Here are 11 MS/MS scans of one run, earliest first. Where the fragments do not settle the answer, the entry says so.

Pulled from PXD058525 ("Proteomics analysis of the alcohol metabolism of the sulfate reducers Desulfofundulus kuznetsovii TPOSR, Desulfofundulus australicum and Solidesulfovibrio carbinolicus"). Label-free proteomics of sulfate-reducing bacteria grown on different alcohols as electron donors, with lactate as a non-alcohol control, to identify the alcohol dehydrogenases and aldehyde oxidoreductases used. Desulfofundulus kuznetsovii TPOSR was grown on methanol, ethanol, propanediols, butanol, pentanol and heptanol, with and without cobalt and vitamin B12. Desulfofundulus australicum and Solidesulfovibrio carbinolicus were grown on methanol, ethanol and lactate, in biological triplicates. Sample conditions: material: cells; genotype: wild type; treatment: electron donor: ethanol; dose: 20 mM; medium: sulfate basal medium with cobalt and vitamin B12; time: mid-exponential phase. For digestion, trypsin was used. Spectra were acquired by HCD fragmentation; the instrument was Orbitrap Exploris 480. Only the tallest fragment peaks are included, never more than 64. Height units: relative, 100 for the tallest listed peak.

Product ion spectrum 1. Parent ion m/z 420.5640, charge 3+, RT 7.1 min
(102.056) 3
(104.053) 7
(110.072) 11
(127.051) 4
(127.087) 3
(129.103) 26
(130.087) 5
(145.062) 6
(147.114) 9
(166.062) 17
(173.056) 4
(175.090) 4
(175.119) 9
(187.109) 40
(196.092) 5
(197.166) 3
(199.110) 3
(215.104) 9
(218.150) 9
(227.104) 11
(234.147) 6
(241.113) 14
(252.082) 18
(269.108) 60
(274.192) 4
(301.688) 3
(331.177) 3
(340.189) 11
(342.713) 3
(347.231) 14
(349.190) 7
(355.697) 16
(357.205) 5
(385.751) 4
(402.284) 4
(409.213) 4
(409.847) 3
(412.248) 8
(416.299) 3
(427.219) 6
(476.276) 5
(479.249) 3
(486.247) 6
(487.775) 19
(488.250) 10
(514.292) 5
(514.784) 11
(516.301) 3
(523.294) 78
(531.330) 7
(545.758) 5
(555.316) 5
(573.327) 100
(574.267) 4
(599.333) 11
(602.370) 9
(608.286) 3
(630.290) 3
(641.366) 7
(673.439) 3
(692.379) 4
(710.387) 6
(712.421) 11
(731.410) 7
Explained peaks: 175.12: y1, 416.30: y3, 531.33: y4, 487.78: y8(2+), 523.29: y9(2+), 215.10: b2, 514.78: y9-NH3(2+), 187.11: a2, 102.06: E immonium
Peptide: DVASAREDKIR (0.60)
Another precursor seems to contribute: MHPELSK, 2+, precursor 421.22. Ions: 147.11: y1, 234.15: y2, 269.11: b2, 347.23: y3, 476.28: y4, 573.33: y5, 608.29: b5, 710.39: y6

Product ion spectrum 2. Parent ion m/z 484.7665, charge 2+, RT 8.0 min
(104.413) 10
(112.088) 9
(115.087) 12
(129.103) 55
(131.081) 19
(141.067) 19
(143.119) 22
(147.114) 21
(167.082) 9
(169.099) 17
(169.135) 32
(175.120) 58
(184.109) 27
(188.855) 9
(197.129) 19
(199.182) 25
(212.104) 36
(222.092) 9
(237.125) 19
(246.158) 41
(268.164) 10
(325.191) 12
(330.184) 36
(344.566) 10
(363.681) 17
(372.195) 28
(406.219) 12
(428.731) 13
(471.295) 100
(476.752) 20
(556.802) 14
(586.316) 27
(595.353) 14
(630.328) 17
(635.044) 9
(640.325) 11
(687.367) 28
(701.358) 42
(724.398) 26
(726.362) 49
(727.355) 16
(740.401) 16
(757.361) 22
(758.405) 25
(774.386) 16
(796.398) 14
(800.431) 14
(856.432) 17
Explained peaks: 175.12: y1, 630.33: y6, 701.36: y7, 800.43: y8, 169.10: b2, 268.16: b3, 112.09: R-NH3 immonium
Peptide: APVAGPAETR (0.60)

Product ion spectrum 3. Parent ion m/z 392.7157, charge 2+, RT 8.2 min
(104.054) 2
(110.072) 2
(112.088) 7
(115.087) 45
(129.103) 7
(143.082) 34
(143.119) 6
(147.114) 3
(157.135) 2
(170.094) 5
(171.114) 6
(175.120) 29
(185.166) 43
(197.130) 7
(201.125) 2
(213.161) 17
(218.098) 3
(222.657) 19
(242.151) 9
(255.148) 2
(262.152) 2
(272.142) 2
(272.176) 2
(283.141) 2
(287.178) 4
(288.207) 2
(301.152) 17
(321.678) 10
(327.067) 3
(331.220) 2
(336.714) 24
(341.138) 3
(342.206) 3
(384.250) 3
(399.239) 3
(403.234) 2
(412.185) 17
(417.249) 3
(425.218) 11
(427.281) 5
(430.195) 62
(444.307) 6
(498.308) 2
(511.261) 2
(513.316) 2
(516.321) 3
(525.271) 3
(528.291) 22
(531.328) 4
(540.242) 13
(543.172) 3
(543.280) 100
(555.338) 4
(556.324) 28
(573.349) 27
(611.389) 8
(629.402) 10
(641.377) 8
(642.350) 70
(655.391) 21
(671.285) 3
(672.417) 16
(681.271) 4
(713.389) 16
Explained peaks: -
Peptide: not identified

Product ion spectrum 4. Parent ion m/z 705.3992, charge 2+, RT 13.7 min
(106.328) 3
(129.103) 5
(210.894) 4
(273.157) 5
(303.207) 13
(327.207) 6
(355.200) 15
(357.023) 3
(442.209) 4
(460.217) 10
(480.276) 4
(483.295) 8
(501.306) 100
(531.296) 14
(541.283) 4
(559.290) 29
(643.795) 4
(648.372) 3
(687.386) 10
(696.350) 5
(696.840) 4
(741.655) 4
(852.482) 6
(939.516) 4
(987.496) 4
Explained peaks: -
Peptide: unidentified

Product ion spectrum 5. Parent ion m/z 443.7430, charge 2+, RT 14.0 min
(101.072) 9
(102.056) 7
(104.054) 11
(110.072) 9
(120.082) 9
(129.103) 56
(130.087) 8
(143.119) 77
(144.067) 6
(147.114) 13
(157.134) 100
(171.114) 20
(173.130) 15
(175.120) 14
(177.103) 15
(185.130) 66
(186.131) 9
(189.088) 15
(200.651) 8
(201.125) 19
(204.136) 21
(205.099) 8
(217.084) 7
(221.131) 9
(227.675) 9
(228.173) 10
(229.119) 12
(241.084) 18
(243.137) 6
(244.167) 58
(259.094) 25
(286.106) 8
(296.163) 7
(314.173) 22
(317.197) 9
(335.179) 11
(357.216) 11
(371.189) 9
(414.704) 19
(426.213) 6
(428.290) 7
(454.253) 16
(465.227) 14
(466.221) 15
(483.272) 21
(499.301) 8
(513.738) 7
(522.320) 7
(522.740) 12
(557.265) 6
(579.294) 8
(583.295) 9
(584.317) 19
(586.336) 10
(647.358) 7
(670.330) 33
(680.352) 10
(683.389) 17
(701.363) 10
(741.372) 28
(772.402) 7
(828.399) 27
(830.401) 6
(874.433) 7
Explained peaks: -
Peptide: not identified

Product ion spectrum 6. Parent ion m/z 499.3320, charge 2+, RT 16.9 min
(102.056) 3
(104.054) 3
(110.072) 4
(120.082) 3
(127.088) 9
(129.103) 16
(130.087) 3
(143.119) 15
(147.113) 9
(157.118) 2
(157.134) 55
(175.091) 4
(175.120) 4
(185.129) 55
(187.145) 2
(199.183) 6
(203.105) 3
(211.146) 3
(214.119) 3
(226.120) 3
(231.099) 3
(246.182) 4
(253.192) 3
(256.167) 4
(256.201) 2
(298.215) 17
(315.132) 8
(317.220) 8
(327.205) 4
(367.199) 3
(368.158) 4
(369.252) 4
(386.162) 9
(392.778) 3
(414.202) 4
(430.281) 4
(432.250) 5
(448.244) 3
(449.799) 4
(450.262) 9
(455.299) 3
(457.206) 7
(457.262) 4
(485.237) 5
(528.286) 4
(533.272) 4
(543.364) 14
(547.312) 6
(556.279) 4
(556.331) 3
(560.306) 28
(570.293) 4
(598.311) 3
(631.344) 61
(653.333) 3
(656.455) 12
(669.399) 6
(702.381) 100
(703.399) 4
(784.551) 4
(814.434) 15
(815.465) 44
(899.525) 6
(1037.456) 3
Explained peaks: 175.12: y1, 430.28: y4, 543.36: y5, 656.46: y6, 784.55: y7, 392.78: y7(2+), 449.80: y8(2+), 214.12: b2, 455.30: b4
Peptide: VNKLIAAIR (0.90)

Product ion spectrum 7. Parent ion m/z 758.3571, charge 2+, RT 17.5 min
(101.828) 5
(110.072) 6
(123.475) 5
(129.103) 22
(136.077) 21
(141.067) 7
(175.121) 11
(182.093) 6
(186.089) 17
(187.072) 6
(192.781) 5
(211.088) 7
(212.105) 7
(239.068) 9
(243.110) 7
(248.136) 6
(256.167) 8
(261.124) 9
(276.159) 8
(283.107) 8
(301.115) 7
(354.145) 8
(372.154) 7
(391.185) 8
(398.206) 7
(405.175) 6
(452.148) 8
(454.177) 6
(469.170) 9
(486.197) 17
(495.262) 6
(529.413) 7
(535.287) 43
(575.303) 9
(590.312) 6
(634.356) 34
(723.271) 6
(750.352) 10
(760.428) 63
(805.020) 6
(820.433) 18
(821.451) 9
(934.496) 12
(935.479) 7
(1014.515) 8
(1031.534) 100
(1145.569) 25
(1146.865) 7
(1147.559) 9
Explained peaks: -
Peptide: none found
Several fragments fit a peptide of similar m/z: ADGQNPNWVSTTAR, 2+, precursor 758.87. Ions: 175.12: y1, 187.07: b2, 372.15: b4, 486.20: b5, 535.29: y5, 634.36: y6, 820.43: y7, 1031.53: y9, 1145.57: y10

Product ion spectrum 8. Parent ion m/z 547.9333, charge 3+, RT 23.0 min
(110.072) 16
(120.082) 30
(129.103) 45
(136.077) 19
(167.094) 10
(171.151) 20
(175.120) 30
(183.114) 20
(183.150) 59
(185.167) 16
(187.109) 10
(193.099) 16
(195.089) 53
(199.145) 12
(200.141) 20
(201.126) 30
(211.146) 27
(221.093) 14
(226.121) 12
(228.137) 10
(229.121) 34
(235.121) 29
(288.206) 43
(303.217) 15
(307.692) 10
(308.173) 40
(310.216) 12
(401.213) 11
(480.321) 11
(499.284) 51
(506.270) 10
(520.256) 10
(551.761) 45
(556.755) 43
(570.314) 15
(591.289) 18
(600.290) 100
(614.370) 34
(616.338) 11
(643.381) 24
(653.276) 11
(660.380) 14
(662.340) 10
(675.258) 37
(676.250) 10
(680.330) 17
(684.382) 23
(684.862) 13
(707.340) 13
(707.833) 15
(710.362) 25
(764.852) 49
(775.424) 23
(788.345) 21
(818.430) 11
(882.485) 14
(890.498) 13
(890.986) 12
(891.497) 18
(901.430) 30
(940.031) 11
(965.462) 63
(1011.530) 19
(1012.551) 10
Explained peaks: 303.22: y2, 680.33: y5, 965.46: y8, 551.76: y9(2+), 600.29: y10(2+), 707.34: y12(2+), 764.85: y13(2+), 229.12: b2, 129.10: y1-H2O, 401.21: y3-NH3, 591.29: y10-H2O(2+), 201.13: a2, 308.17: internal HGL, 520.26: internal PHGLD, 110.07: H immonium
Peptide: LDVDPHGLDMMDRK (0.98)

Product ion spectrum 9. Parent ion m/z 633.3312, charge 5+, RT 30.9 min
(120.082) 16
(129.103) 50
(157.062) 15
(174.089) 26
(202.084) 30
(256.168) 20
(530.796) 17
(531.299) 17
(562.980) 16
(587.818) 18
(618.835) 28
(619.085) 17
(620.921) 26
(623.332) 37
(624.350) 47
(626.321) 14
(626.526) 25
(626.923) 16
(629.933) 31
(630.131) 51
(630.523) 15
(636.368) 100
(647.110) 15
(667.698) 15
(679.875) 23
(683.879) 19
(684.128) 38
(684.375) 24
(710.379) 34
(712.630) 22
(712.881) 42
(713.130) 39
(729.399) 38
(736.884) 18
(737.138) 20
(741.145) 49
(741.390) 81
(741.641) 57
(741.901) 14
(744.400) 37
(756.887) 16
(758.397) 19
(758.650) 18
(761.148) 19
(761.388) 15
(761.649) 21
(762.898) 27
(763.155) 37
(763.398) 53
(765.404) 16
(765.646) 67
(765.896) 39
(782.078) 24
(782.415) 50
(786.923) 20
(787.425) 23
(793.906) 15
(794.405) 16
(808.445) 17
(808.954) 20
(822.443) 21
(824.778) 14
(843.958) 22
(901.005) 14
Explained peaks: -
Peptide: no reliable match

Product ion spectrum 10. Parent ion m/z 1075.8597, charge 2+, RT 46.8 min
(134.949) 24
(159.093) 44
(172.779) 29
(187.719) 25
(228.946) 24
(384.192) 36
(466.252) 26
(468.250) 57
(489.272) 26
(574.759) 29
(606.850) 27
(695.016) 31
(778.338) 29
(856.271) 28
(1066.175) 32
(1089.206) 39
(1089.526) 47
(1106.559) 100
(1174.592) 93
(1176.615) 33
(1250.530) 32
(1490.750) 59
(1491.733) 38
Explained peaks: -
Peptide: no peptide assigned

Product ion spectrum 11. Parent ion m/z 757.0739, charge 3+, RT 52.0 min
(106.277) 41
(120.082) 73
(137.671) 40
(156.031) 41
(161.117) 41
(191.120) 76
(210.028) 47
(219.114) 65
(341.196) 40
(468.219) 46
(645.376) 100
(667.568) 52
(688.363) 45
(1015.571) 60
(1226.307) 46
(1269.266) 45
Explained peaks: 645.38: y6, 1015.57: y10, 219.11: b2, 688.36: b7, 191.12: a2, 120.08: F immonium
Peptide: FAVIDAAPSPDAVAEAVWGVVGK (0.60)